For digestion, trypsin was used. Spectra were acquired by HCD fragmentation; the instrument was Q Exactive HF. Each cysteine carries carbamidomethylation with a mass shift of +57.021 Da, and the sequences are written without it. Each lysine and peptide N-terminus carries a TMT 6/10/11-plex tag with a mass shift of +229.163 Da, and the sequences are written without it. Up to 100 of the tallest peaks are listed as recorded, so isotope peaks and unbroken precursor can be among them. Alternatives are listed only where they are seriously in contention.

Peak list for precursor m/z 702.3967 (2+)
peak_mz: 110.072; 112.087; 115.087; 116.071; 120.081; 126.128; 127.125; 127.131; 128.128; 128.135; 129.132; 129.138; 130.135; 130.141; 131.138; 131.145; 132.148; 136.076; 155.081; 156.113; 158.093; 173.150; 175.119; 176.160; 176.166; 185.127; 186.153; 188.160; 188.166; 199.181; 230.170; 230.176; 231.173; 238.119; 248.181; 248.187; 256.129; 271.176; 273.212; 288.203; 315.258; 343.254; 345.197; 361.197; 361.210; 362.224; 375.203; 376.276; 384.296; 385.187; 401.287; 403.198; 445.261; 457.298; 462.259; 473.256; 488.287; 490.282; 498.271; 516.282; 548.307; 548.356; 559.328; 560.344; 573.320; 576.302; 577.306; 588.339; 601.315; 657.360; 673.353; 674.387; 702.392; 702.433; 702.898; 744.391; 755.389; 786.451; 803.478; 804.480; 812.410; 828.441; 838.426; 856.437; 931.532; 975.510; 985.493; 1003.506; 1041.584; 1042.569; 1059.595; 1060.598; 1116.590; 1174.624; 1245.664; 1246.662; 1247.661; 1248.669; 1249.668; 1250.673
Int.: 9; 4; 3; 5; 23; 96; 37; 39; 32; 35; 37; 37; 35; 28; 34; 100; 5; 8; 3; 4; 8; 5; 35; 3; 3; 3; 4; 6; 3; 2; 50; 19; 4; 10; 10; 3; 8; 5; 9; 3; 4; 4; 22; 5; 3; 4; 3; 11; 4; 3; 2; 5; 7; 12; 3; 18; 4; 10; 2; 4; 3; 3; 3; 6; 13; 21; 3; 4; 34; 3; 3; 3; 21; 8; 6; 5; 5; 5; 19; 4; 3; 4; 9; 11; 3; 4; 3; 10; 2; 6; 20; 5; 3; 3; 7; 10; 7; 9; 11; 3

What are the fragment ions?
175.119: y1 +R, 288.203: y2 +L, 401.287: y3 +L, 548.356: y4 +F, 803.478: y7 +PGT, 931.532: y8 +Q, 1059.595: y9 +Q, 345.197: b1 +D, 473.256: b2 +Q, 601.315: b3 +Q, 755.389: b5 +PG, 856.437: b6 +T, 1003.506: b7 +F, 1116.590: b8 +L, 158.093: y1-NH3, 271.176: y2-NH3, 786.451: y7-NH3, 1041.584: y9-H2O, 1042.569: y9-NH3, 838.426: b6-H2O, 985.493: b7-H2O, 445.261: a2, 573.320: a3, 828.441: a6, 975.510: a7, 702.392: parent^2+, 155.081: internal PG, 238.119: internal PGT-H2O, 256.129: internal PGT, 403.198: internal PGTF, 516.282: internal PGTFL, 112.087: imm R-NH3, 120.081: imm F, 230.170: intact tag, 126.128: reporter ion, 127.125: reporter ion, 127.131: reporter ion, 128.128: reporter ion, 128.135: reporter ion, 129.132: reporter ion, 129.138: reporter ion, 130.135: reporter ion, 130.141: reporter ion, 131.138: reporter ion, 131.145: reporter ion, 132.148: reporter ion 13C, 231.173: intact tag 13C, 702.898: parent^2+ 13C, 804.480: y7 13C, 1060.598: y9 13C

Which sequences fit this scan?
DQQPGTFLLR
Chance of being right: 0.99

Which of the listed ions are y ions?
y1, y2, y3, y4, y7, y8 and y9.

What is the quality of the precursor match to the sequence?
The m/z should be 702.3959 in theory, so the error is +1.2 ppm.